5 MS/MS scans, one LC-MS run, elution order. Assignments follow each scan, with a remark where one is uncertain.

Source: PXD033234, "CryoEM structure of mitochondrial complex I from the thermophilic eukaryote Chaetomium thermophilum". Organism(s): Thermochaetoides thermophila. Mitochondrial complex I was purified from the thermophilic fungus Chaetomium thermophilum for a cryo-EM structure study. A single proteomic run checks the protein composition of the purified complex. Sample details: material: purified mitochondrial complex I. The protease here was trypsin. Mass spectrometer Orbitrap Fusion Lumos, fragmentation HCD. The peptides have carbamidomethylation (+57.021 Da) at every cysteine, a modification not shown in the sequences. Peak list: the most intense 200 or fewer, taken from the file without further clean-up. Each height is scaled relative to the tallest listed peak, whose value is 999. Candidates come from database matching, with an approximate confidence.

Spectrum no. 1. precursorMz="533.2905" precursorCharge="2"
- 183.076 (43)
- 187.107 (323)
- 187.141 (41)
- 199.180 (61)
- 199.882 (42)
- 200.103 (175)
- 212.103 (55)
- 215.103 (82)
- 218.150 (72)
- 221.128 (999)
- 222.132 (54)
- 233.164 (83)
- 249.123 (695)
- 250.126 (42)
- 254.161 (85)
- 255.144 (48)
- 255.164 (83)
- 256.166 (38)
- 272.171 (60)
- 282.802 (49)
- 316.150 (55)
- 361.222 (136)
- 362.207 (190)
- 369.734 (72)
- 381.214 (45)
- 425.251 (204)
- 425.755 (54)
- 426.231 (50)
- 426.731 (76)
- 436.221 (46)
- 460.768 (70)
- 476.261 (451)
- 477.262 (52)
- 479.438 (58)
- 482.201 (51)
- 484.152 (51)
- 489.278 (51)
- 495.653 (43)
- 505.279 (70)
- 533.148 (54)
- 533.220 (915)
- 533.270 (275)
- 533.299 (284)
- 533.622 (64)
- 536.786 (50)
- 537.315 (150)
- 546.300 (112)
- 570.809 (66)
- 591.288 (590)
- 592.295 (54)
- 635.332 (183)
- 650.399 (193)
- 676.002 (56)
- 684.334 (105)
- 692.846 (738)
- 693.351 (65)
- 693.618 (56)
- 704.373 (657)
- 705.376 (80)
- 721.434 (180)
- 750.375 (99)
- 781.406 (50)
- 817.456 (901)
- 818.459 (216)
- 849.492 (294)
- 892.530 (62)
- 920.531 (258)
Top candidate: TFLIDGFPR - 99%
Precursor error: +0.9 ppm | Protein match: Uridylate kinase (CTHT_0054350, G0SBP9) | Location: 243-251 | Taxon: Chaetomium thermophilum
What each peak is:
221.128	a2
817.456	y7
249.123	b2
704.373	y6
591.288	y5
476.261	y4
818.459	y7 13C
362.207	b3
254.161	y2-H2O
705.376	y6 13C
272.171	y2
222.132	a2 13C
592.295	y5 13C
477.262	y4 13C
255.144	y2-NH3
250.126	b2 13C

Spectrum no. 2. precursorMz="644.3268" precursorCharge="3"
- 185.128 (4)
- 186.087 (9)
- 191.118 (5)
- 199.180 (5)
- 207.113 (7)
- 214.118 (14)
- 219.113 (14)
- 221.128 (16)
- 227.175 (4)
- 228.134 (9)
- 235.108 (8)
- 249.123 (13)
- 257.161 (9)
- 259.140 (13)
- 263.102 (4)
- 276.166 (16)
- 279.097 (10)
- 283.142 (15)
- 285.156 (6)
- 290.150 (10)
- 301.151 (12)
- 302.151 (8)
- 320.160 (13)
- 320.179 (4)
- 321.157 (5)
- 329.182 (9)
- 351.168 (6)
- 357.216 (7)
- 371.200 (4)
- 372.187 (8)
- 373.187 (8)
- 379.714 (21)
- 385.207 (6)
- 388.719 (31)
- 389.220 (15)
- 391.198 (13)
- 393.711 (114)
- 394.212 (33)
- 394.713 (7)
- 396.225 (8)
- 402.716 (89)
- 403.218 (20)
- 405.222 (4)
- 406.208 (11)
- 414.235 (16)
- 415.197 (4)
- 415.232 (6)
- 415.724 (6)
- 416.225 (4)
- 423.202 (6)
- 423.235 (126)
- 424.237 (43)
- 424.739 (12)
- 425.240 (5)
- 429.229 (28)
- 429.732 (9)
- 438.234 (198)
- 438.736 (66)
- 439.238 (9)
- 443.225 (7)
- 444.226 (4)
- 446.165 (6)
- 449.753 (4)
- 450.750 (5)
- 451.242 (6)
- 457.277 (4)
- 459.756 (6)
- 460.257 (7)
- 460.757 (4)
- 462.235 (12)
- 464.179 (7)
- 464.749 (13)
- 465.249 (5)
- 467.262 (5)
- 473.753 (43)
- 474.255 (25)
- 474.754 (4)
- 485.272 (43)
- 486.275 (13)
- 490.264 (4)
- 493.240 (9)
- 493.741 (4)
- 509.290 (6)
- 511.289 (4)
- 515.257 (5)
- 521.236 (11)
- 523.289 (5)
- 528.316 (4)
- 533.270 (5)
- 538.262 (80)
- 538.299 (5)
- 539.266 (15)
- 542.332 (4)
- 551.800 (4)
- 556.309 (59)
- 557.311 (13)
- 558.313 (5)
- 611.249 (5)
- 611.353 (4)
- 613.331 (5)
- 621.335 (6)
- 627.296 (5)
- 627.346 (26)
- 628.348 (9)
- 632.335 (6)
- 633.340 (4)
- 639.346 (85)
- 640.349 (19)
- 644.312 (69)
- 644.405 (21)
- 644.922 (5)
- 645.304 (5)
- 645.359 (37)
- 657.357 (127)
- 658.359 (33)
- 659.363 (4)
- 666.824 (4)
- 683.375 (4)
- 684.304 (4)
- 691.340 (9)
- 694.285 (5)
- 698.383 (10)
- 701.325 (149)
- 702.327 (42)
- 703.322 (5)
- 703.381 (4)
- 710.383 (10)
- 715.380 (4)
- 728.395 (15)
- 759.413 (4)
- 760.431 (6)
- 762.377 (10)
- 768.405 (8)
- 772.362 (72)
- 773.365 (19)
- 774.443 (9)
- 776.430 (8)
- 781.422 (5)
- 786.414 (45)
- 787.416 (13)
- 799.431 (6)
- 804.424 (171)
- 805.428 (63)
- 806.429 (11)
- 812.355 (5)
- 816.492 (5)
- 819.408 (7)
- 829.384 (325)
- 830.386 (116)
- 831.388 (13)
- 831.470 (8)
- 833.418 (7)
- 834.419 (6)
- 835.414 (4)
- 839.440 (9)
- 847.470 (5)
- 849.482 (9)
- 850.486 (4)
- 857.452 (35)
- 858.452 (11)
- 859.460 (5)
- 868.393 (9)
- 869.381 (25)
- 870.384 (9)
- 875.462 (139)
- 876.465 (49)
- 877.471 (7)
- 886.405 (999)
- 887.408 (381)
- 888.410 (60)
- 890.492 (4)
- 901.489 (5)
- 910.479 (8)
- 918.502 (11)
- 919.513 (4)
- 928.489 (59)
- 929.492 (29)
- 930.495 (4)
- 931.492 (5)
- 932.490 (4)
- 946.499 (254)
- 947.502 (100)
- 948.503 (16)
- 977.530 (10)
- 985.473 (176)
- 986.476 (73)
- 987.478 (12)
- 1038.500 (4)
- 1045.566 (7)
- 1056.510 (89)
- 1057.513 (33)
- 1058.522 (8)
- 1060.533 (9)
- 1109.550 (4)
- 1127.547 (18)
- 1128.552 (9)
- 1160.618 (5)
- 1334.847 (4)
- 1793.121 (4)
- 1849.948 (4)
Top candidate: NGKLAATFAAVGGAYDFTR at M+1 - 90%
What each peak is:
886.405	y8
887.408	y8 13C
829.384	y7
985.473	y9
701.325	y5
423.235	y3
830.386	y7 13C
393.711	b8-NH3^2+
1056.510	y10
639.346	b7-NH3
538.262	y4
986.476	y9 13C
772.362	y6
888.410	y8 13C2
928.489	b10-NH3
786.414	b8-NH3
424.237	y3 13C
702.327	y5 13C
857.452	b9-NH3
1057.513	y10 13C
394.212	b8-NH3^2+ 13C
929.492	b10-NH3 13C
429.229	b9-NH3^2+
869.381	y8-NH3
640.349	b7-NH3 13C
773.365	y6 13C
1127.547	y11
276.166	y2
221.128	int TF-CO
539.266	y4 13C
283.142	b3-NH3
389.220	int FAAV
219.113	int FA
214.118	int VGG
320.160	int ATF
259.140	y2-NH3
464.749	b10-NH3^2+
391.198	int AATF
787.416	b8-NH3 13C
249.123	int TF
831.388	y7 13C2
987.478	y9 13C2
521.236	y4-NH3
858.452	b9-NH3 13C
406.208	y3-NH3
279.097	int YD
290.150	int FAA
870.384	y8-NH3 13C
493.240	y9^2+
429.732	b9-NH3^2+ 13C
228.134	int AVG
1128.552	y11 13C
868.393	y8-H2O
186.087	int GGA
1058.522	y10 13C2
302.151	int ATF-H2O
235.108	int AY
396.225	b4-NH3
819.408	b17-NH3^2+
357.216	int LAAT
207.113	int AY-CO
394.713	b8-NH3^2+ 13C2
351.168	y5^2+
285.156	int AVGG
465.249	b10-NH3^2+ 13C
467.262	b5-NH3
859.460	b9-NH3 13C2
425.240	y3 13C2
191.118	int FA-CO
538.299	b6-NH3
812.355	y7-NH3
931.492	b10-NH3 13C3
930.495	b10-NH3 13C2
320.179	b7-NH3^2+
684.304	y5-NH3
1038.500	y10-H2O
185.128	int LA
405.222	y3-H2O
415.197	y7^2+
493.741	y9^2+ 13C
263.102	int DF

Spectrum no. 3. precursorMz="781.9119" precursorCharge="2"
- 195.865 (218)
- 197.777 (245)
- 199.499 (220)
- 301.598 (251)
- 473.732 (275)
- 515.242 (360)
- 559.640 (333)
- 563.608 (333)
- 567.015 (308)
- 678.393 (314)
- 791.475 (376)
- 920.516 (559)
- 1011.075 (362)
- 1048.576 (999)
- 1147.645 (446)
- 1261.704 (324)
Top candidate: TAENVQELFTAIAR - 90%
Precursor error: -0.5 ppm | Protein match: GTP-binding protein ypt5 (CTHT_0073810, G0SHY4) | Location: 168-181 | Taxon: Chaetomium thermophilum
What each peak is:
1048.576	y9
920.516	y8
1147.645	y10
791.475	y7
515.242	b5
678.393	y6

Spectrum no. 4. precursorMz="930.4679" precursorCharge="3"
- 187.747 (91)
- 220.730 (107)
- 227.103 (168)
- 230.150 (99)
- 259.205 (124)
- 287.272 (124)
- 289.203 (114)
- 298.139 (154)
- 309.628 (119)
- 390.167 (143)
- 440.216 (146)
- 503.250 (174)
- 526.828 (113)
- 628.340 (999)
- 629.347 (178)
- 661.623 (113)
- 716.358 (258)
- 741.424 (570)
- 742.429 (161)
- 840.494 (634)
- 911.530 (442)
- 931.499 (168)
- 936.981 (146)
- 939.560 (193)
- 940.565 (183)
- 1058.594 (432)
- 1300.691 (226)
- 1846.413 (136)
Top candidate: VNPEYLSVNWESAGGGAFAVIPLNER - 90%
Precursor error: -0.1 ppm | Protein match: Coronin (CTHT_0070970, G0SFI7) | Location: 42-67 | Taxon: Chaetomium thermophilum
What each peak is:
628.340	y5
840.494	y7
741.424	y6
911.530	y8
1058.594	y9
716.358	b6
1300.691	y13
629.347	y5 13C
503.250	int PEYL
227.103	int PE
742.429	y6 13C
440.216	b4
390.167	int PEY

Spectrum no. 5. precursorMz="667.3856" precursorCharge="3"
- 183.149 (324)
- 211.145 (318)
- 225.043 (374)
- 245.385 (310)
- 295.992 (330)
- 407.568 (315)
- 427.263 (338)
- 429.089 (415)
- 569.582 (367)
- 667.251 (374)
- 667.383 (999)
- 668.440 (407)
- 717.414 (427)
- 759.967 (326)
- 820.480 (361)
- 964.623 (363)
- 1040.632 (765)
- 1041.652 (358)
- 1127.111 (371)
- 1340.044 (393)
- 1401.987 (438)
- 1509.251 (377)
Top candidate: AQKVEFEKPLILLSEQK - 60%; alternatively anything else - 40%
What each peak is:
667.383	precursor^3+
1040.632	y9
717.414	y6
427.263	b4